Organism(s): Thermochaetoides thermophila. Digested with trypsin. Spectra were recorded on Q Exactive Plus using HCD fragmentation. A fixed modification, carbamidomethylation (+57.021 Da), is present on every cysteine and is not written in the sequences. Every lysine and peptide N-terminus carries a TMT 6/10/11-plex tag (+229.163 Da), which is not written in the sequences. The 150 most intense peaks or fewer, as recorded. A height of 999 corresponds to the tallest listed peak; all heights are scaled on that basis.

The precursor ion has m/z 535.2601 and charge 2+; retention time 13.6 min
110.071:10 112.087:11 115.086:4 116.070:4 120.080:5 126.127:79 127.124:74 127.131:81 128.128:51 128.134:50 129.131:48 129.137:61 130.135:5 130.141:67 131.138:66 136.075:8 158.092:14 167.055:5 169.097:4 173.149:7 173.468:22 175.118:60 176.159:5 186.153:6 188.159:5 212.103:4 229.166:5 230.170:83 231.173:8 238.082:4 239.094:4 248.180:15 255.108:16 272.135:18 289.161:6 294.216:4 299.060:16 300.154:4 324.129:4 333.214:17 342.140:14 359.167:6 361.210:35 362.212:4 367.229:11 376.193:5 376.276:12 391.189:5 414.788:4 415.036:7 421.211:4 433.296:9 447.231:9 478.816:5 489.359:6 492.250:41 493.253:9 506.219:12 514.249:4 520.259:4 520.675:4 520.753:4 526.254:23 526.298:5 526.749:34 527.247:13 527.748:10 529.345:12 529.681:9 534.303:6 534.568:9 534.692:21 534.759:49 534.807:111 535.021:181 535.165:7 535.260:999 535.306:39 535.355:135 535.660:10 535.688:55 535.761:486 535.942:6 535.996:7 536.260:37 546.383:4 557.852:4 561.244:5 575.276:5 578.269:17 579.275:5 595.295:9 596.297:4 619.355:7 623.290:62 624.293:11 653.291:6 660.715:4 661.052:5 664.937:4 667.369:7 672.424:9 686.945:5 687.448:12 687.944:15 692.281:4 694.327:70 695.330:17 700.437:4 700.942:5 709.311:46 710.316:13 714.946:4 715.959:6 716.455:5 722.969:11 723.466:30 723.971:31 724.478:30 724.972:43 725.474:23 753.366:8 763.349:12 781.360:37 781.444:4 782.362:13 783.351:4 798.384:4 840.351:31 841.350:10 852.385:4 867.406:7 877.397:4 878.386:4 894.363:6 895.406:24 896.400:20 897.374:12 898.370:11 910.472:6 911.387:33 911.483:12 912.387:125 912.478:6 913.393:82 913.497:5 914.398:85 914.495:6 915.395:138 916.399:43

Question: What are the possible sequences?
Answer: MMMASNR
Probability: 99%
Could also be: -

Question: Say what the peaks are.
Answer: 535.260 is parent++ | 230.170 is intact tag | 127.131 is tag reporter | 126.127 is tag reporter | 127.124 is tag reporter | 694.327 is b4 | 130.141 is tag reporter | 131.138 is tag reporter | 623.290 is b3 | 129.137 is tag reporter | 175.118 is y1 | 128.128 is tag reporter | 128.134 is tag reporter | 129.131 is tag reporter | 709.311 is y6 | 492.250 is b2 | 781.360 is b5 | 361.210 is b1 | 526.749 is parent-NH3++ | 895.406 is b6 | 526.254 is parent-H2O++ | 272.135 is y2-NH3 | 695.330 is b4 iso1 | 578.269 is y5 | 333.214 is a1 | 158.092 is y1-NH3 | 527.247 is parent-NH3++ iso1 | 710.316 is y6 iso1 | 782.362 is b5 iso1 | 763.349 is b5-H2O | 112.087 is immonium R-NH3 | 624.293 is b3 iso1 | 527.748 is parent-NH3++ iso2 | 447.231 is y4 | 595.295 is a3 | 493.253 is b2 iso1 | 753.366 is a5 | 231.173 is intact tag iso1 | 867.406 is a6 | 359.167 is y3-NH3 | 289.161 is y2 | 579.275 is y5 iso1 | 376.193 is y3 | 561.244 is y5-NH3 | 130.135 is tag reporter | 692.281 is y6-NH3 | 362.212 is b1 iso1 | 596.297 is a3 iso1 | 877.397 is b6-H2O

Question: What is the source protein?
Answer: Translocon Sec61/SecY plug domain-containing protein (CTHT_0069570, G0SHC8, Chaetomium thermophilum), residues 68 to 74.

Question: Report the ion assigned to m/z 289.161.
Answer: m/z 289.161 is identified as y2, representing the last 2 residues (NR), charge 1+.

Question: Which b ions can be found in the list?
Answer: b1, b2, b3, b4, b5 and b6.